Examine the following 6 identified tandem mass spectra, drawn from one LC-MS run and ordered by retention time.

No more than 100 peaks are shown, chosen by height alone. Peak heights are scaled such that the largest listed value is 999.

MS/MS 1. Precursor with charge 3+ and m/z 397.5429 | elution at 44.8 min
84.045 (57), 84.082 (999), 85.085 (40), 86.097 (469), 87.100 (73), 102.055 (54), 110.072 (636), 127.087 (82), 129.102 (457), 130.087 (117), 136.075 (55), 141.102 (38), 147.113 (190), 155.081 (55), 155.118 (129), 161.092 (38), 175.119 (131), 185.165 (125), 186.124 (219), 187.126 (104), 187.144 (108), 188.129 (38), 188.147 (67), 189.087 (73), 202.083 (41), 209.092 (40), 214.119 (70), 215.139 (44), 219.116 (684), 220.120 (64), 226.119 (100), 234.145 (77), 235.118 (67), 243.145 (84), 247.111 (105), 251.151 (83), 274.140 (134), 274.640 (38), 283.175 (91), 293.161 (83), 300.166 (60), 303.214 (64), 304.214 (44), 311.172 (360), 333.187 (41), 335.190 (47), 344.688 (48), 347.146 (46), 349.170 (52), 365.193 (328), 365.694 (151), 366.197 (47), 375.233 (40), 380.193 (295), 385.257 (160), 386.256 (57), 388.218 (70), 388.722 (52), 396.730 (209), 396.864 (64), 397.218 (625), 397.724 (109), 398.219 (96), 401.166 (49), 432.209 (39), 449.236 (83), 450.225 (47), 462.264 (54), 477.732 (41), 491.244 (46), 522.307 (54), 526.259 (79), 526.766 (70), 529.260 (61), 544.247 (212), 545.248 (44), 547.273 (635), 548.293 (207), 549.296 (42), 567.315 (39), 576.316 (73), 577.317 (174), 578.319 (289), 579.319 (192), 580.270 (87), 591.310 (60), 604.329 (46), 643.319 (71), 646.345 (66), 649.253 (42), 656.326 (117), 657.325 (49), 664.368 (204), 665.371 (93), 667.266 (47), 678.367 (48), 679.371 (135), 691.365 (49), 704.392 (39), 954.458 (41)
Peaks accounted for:
84.045 immonium E-H2O
84.082 immonium K-NH3
85.085 immonium K-NH3 13C
102.055 immonium E
129.102 y1-H2O+
130.087 y1-NH3+
147.113 y1+
234.145 y2+
335.190 y3+
432.209 y4-NH3+
449.236 y4+
544.247 b5+
545.248 b5+ 13C
548.293 y5+
549.296 y5+ 13C
643.319 b6+
704.392 y7+
ID: RNESGVVNTSK (prob. 90%)
Explained intensity: 21%; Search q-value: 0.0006

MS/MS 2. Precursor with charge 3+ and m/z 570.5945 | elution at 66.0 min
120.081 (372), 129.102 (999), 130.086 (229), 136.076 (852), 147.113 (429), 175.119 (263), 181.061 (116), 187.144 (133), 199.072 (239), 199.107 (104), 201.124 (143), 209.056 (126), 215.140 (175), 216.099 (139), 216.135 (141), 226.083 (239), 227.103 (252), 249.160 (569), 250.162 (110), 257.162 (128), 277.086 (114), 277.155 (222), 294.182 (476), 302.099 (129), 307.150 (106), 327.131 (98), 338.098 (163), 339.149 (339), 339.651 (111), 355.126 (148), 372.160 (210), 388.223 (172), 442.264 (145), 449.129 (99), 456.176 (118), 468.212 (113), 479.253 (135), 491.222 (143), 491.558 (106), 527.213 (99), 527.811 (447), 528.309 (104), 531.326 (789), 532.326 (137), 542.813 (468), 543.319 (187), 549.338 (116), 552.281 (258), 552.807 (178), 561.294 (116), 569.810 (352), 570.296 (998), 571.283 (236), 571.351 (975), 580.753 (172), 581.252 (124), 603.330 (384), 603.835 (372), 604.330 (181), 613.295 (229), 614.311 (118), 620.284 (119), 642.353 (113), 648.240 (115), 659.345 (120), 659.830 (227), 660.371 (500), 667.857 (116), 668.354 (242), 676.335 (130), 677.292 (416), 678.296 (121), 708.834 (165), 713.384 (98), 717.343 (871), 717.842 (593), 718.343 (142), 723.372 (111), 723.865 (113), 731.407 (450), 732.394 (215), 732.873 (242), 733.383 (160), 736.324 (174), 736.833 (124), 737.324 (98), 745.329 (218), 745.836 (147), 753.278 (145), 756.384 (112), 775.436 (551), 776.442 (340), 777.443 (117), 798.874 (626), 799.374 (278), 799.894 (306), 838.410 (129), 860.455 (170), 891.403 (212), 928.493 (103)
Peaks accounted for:
175.119 y1+
215.140 a2+
257.162 y2-NH3+
372.160 b3-H2O+
479.253 y9++
531.326 y5+
532.326 y5+ 13C
642.353 y6-H2O+
648.240 b5-H2O+
660.371 y6+
713.384 y7-H2O+
731.407 y7+
753.278 b6+
860.455 y8+
ID: EIM(ox)EM(ox)SPEAEGTVVR (prob. 99%)
Explained intensity: 14%; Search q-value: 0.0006

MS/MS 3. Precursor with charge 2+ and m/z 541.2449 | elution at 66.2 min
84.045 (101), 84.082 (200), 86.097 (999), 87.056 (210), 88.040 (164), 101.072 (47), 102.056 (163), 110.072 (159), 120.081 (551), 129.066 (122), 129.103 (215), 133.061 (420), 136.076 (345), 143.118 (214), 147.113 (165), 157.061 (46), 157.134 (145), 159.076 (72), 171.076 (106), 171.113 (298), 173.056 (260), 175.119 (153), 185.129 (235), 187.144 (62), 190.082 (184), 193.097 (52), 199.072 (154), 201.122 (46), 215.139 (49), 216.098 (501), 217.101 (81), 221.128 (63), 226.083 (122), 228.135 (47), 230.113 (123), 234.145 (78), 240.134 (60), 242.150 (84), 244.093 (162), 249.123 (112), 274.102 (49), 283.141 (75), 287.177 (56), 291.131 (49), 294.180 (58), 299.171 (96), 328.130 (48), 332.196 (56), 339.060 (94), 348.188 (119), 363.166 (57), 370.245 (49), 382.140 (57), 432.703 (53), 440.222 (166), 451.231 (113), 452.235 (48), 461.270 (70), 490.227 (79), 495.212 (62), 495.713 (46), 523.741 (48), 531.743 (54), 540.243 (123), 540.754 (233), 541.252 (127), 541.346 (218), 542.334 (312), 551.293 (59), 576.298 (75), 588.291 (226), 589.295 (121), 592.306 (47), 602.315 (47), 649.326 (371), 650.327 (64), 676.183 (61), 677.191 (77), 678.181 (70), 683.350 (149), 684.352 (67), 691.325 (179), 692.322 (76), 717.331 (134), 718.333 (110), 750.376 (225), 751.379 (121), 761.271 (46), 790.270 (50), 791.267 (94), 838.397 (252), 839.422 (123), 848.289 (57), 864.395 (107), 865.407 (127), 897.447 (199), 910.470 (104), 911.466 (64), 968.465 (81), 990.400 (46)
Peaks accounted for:
84.045 immonium E-H2O
84.082 immonium K-NH3
86.097 immonium L/I
87.056 a1+
88.040 immonium D
102.056 immonium E
120.081 immonium F
129.103 y1-H2O+
147.113 y1+
216.098 a2+
217.101 a2+ 13C
226.083 b2-H2O+
234.145 y2+
244.093 b2+
348.188 y3+
363.166 a3+
461.270 y4+
576.298 y5+
691.325 y6+
692.322 y6+ 13C
838.397 y7+
ID: NEFDDINSK (prob. 99%)
Explained intensity: 33%; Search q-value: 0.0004

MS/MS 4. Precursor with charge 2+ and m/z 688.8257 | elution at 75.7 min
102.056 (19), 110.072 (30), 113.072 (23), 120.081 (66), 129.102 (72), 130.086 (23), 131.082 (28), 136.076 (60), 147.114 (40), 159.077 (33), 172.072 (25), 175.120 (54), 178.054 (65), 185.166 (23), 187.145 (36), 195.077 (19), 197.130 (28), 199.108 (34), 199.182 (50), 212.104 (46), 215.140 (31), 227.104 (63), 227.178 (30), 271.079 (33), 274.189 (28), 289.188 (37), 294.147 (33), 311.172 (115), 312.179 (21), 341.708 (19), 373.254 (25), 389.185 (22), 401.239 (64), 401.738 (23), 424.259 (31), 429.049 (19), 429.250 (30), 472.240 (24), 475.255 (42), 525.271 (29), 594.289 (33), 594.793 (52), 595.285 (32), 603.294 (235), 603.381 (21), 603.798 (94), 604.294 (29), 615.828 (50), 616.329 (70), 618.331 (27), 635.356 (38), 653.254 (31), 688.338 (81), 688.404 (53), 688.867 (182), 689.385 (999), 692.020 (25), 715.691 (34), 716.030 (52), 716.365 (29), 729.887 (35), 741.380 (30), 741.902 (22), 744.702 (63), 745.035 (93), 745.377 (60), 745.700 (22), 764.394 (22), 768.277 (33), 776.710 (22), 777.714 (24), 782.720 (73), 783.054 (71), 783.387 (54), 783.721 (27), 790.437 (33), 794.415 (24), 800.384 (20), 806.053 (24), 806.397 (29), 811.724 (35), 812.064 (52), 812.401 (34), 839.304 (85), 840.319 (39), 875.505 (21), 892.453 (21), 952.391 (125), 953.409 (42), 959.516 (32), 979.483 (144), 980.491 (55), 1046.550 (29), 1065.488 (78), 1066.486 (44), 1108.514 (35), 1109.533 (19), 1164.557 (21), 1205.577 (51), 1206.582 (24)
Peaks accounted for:
102.056 immonium E
120.081 immonium F
172.072 b2+
175.120 y1+
274.189 y2+
373.254 y3+
594.289 y10-H2O++
603.294 y10++
603.798 y10++ 13C
604.294 y10++ 13C2
618.331 y5-NH3+
635.356 y5+
764.394 y6+
892.453 y7+
979.483 y8+
980.491 y8+ 13C
1108.514 y9+
1205.577 y10+
1206.582 y10+ 13C
ID: GNPESQEFDVVR (prob. 99%)
Explained intensity: 19%; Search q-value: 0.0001

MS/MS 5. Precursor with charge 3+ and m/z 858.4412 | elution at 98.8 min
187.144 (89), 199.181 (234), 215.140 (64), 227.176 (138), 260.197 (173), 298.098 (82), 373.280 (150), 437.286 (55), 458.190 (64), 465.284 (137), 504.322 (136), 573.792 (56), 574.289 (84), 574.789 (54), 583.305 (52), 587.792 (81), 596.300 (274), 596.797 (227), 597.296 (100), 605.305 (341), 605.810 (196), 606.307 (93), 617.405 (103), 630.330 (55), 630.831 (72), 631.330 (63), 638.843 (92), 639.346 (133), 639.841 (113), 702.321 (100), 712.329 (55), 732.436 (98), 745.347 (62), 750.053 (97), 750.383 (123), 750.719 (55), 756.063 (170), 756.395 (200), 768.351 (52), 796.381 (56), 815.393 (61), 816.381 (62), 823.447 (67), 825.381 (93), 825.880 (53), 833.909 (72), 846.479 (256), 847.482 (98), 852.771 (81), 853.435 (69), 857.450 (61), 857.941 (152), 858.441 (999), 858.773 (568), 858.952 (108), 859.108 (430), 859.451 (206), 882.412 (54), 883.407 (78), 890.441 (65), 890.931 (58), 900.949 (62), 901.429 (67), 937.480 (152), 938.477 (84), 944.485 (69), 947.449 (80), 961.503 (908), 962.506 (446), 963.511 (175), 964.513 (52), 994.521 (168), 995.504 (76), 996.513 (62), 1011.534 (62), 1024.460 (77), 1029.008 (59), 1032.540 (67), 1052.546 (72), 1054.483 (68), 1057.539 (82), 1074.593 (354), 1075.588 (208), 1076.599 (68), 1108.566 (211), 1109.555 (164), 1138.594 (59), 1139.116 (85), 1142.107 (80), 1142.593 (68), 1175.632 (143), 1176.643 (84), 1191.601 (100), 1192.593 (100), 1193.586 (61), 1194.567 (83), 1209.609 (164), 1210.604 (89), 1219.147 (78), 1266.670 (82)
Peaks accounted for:
298.098 b2+
583.305 y9++
796.381 y6+
852.771 prec-NH3+++
858.441 prec+++
858.773 prec+++ 13C
859.108 prec+++ 13C2
1024.460 b9+
1032.540 y18++
1052.546 y8+
1138.594 y20++
1191.601 b21-NH3++
1194.567 b11+
1209.609 y21-H2O++
1266.670 y10+
ID: HC(cam)LVNGLDDIGITLQKEEYISR (prob. 90%)
Explained intensity: 22%; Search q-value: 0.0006

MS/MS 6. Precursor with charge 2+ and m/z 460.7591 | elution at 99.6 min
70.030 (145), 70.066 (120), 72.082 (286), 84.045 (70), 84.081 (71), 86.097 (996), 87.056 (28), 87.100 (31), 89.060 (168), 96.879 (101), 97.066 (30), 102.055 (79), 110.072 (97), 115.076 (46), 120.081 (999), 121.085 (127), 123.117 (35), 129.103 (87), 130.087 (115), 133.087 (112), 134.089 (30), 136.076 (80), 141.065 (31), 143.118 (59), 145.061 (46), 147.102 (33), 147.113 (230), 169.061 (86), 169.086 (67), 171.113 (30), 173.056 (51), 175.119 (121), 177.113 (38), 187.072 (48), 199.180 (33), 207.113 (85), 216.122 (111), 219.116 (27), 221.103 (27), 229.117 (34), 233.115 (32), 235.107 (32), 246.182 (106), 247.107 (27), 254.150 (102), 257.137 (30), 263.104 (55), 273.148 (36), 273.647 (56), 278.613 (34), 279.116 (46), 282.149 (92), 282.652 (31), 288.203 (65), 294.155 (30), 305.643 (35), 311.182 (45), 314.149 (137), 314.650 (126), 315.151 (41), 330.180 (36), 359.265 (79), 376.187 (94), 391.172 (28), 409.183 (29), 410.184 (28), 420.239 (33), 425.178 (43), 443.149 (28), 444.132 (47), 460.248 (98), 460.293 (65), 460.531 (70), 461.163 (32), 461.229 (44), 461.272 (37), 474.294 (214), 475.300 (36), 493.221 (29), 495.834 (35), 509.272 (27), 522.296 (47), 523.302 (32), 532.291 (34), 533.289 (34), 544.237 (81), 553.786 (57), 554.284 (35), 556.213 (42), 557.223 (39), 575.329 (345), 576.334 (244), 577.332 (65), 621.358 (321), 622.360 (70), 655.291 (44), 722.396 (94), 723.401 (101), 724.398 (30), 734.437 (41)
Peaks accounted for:
72.082 immonium V
84.045 immonium E-H2O
84.081 immonium K-NH3
86.097 immonium L/I
87.100 immonium L/I 13C
102.055 a1+
120.081 immonium F
121.085 immonium F 13C
129.103 y1-H2O+
130.087 y1-NH3+
143.118 GI-CO internal
147.113 y1+
169.061 b2-H2O+
171.113 GI internal
187.072 b2+
229.117 DL internal
235.107 FD-CO internal
246.182 y2+
263.104 FD internal
282.149 b3-H2O+
311.182 y5++
359.265 y3+
376.187 IFD internal
474.294 y4+
475.300 y4+ 13C
544.237 b5-H2O+
621.358 y5+
622.360 y5+ 13C
734.437 y6+
ID: EGIFDLVK (prob. 99%)
Explained intensity: 51%; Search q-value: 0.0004

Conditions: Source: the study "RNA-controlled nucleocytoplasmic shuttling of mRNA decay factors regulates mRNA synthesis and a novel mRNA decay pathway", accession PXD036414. The sample under study is from Saccharomyces cerevisiae. FLAG-tagged Xrn1 interactome affinity purified from yeast, separated by SDS-PAGE, in-gel trypsin digestion, LC-MS/MS on Q Exactive. Sample conditions: treatment: anti-FLAG pull-down (bait Xrn1-FLAG); extract: SDS-PAGE in-gel tryptic digest. Proteolysis: trypsin. Which instrument and fragmentation? Q Exactive and HCD.